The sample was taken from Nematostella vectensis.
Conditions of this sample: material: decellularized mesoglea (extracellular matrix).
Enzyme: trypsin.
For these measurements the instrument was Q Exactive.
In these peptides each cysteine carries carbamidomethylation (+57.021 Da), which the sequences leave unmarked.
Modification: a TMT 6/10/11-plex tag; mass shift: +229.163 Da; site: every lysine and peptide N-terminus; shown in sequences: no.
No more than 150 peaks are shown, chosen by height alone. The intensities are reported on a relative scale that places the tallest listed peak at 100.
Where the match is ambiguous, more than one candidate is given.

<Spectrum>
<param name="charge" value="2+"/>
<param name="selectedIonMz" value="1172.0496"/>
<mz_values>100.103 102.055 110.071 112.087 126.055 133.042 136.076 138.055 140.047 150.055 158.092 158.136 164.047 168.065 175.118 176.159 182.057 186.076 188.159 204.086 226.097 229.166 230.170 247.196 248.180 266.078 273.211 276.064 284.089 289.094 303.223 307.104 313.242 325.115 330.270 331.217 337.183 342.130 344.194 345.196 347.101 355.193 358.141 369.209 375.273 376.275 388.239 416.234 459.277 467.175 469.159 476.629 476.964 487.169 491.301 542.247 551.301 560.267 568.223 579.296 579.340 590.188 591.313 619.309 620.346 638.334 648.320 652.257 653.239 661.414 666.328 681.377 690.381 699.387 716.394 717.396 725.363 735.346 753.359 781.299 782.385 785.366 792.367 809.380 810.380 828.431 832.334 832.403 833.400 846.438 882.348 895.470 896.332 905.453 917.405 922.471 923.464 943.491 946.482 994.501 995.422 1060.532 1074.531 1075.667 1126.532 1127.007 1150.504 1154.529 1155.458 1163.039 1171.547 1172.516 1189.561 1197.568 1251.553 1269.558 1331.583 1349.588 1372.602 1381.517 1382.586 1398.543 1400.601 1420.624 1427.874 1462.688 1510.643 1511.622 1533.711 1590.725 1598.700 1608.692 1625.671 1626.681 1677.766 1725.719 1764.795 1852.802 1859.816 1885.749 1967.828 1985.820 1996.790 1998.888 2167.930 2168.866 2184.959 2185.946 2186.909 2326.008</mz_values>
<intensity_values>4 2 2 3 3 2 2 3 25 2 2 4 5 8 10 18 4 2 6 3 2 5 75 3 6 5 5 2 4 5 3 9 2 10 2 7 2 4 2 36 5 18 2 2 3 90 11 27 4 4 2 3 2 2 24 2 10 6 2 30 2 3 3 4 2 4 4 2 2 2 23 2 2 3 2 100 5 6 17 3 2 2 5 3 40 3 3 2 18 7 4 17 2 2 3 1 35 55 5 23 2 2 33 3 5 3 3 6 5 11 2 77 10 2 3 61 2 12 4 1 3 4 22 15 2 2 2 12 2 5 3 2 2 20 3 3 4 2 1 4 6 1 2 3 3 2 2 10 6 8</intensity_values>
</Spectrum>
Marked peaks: y1 = 376.275 | y2 = 491.301 | y3 = 620.346 | y4 = 717.396 | y5 = 846.438 | y6 = 943.491 | y7 = 1074.531 | y8 = 1189.561 | y9 = 1349.588 | y10 = 1420.624 | y11 = 1533.711 | y12 = 1590.725 | y13 = 1677.766 | y14 = 1764.795 | y16 = 1998.888 | b1 = 345.196 | b2 = 416.234 | b3 = 579.296 | b4 = 666.328 | b5 = 753.359 | b6 = 810.380 | b7 = 923.464 | b8 = 994.501 | b9 = 1154.529 | b10 = 1269.558 | b11 = 1400.601 | b13 = 1626.681 | b15 = 1852.802 | b16 = 1967.828 | y4-H2O = 699.387 | y5-H2O = 828.431 | y9-H2O = 1331.583 | b4-H2O = 648.320 | b5-H2O = 735.346 | b6-H2O = 792.367 | b7-H2O = 905.453 | b10-H2O = 1251.553 | b11-H2O = 1382.586 | b13-H2O = 1608.692 | a2 = 388.239 | a3 = 551.301 | a4 = 638.334 | a5 = 725.363 | a6 = 782.385 | a7 = 895.470 | a9 = 1126.532 | a11 = 1372.602 | a13 = 1598.700 | prec-H2O²⁺ = 1163.039 | internal-CD = 276.064 | internal-PED = 342.130 | internal-ACD = 347.101 | internal-MPE = 358.141 | internal-PEPED = 568.223 | immonium E = 102.055 | immonium C(cam) = 133.042 | immonium Y = 136.076 | cleaved tag = 230.170
Rank 1: DAYSSGIACDMPEPEDK
Posterior probability: 99%
Modifications: only the fixed ones
Mass error: +1.5 ppm
Protein's organism: Nematostella vectensis
Order not shown by the fragments: none